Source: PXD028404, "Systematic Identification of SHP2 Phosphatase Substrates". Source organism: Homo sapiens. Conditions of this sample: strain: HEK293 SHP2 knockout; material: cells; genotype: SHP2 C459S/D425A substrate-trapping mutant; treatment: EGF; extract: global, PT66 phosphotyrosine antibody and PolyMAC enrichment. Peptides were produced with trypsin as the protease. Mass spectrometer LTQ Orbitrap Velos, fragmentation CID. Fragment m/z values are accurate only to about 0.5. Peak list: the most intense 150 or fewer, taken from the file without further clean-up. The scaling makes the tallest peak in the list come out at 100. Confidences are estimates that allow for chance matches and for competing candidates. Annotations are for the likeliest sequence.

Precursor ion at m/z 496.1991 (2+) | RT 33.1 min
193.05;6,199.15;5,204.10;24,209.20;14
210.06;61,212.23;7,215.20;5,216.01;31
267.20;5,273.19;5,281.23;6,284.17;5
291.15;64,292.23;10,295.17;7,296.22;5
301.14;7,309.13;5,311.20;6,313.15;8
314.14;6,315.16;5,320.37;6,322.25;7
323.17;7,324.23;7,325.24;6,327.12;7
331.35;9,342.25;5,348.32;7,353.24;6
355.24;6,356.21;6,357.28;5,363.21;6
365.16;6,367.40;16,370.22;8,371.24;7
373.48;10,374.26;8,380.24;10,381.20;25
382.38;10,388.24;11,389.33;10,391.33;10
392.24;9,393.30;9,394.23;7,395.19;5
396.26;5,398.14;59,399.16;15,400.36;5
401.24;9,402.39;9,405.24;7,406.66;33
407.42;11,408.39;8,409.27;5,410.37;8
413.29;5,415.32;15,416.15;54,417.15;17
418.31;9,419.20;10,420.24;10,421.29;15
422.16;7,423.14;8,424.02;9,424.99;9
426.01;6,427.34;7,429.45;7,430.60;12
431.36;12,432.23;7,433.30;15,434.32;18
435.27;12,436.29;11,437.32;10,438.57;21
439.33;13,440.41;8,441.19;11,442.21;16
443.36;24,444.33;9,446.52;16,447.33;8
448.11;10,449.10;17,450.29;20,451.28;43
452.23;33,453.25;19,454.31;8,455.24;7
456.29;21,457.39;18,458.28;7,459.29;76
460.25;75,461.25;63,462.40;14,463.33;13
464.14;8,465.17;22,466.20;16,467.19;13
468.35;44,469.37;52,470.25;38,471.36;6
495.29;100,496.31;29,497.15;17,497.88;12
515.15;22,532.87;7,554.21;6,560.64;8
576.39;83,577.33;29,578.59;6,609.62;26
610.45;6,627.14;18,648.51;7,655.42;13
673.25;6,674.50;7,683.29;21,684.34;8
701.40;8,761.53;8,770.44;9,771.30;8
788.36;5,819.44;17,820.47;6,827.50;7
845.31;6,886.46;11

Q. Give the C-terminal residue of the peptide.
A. Lysine, symbol K.

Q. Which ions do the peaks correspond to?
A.
204.10,y2
273.19,y3-18
291.15,y3
398.14,b3-18
399.16,b3-18+i
416.15,b3
417.15,b3+i
515.15,b4
576.39,y5
577.33,y5+i
673.25,a5
788.36,b6
819.44,y6
820.47,y6+i
845.31,b7

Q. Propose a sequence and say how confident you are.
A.
- DGY(ph)VWSGK	0.99